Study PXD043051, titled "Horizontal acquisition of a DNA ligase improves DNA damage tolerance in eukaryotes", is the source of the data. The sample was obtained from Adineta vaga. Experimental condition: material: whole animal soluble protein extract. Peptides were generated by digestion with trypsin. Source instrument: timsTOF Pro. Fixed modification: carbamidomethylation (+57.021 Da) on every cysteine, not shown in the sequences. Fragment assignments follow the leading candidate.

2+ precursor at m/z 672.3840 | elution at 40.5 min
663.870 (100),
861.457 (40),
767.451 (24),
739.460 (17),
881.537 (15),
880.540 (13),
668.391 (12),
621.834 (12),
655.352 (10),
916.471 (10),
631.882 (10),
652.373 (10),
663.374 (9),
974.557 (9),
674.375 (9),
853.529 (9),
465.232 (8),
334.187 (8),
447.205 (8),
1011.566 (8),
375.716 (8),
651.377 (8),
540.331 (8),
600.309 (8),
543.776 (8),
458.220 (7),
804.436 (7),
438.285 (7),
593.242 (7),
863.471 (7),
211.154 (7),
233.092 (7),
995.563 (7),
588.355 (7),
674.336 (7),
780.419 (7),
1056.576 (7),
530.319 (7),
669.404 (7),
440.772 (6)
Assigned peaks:
804.44 y7
861.46 y8
974.56 y9
540.33 b5
668.39 b6
767.45 b7
880.54 b8
440.77 b8^2
1011.57 b9
447.21 y4-NH3
375.72 b7-NH3^2
739.46 a7
663.37 precursor-H2O^2
663.87 precursor-NH3^2
Hits: {"RVNIGQVIMSAR": "very strong"}
PTMs: none
Formula: C56H102N20O16S
Theoretical neutral mass: 1342.7503 Da
Error: +2.3 ppm
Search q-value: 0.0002
Observed mass: 1342.753 Da
Stretches of unproven order: R1-N3, S10-R12